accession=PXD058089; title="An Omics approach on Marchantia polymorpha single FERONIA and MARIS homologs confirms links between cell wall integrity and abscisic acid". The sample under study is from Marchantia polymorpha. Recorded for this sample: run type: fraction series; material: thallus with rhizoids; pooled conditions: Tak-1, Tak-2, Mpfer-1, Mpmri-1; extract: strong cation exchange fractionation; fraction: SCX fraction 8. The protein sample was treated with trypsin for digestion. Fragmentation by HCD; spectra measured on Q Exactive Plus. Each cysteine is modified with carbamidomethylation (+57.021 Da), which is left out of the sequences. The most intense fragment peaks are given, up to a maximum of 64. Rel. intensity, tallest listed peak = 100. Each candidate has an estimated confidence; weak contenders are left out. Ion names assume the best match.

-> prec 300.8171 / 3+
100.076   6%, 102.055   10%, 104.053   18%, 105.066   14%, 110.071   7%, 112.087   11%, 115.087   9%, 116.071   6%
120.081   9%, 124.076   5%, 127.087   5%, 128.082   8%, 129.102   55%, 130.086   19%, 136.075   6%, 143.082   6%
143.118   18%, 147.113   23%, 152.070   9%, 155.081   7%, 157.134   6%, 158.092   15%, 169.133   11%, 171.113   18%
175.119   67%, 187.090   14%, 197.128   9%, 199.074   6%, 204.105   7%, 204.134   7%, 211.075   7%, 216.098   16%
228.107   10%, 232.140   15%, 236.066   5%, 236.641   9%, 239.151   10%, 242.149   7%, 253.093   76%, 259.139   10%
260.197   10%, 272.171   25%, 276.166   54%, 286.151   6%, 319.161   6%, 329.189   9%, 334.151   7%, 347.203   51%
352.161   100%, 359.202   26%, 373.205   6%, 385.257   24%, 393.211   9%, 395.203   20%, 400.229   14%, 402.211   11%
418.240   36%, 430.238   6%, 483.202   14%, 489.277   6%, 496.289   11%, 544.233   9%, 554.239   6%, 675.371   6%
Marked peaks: 352.16 = b3, 253.09 = b2, 175.12 = y1, 276.17 = y2, 347.20 = y3, 418.24 = y4, 104.05 = imm. M, 158.09 = y1-17, 483.20 = b4, 400.23 = y4-18, 112.09 = imm. R-17, 259.14 = y2-17, 115.09 = int AA-28, 393.21 = y7^2, 329.19 = y3-18, 110.07 = imm. H, 334.15 = b3-18, 554.24 = b5, 143.08 = int AA
Peptide matches:
#1 DHVMAATR 99%
Elemental formula: C36H61N13O12S
Theoretical neutral mass: 899.4283 Da
Precursor mass error: +1.3 ppm
Cleavages seen: 7 of 7
Precursor neutral mass: 899.429 Da